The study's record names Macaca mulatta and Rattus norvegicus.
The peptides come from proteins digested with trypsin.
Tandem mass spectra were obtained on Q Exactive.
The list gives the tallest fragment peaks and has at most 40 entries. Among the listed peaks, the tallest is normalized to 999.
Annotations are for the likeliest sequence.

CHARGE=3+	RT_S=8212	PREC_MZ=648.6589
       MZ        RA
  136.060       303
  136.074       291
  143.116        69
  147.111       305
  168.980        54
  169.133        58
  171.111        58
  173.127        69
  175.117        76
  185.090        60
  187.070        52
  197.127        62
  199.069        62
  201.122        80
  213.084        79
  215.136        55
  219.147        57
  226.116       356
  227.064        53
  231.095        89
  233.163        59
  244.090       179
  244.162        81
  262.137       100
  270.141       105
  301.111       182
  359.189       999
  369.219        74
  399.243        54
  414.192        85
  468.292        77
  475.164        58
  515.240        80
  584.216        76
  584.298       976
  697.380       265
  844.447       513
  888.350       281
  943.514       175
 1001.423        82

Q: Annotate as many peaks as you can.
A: 147.11 y(1)+ | 262.14 y(2)+ | 359.19 y(3)+ | 584.30 y(5)+ | 697.38 y(6)+ | 844.45 y(7)+ | 943.51 y(8)+ | 244.09 b(2)+ | 301.11 b(3)+ | 414.19 b(4)+ | 515.24 b(5)+ | 888.35 b(8)+ | 1001.42 b(9)+ | 227.06 b(2)-NH3+ | 143.12 internal GL-CO | 171.11 internal GL | 185.09 internal PD-CO | 197.13 internal LT-H2O | 213.08 internal PD | 215.14 internal LT | 226.12 internal PQ | 231.10 internal TE | 475.16 internal TEED

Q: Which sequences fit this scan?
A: DQGLTEEDIVFLPQPDK (confidence 0.99)

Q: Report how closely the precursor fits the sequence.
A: Using the theoretical m/z of 648.6581, one obtains an error of +1.3 ppm.

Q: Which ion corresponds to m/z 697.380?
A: For m/z 697.380, the assignment is y(6)+: the last 6 residues (LPQPDK), charge 1+.

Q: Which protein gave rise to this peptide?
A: Prostaglandin-H2 D-isomerase (Ptgds, P22057, Rattus norvegicus), residues 169 to 185.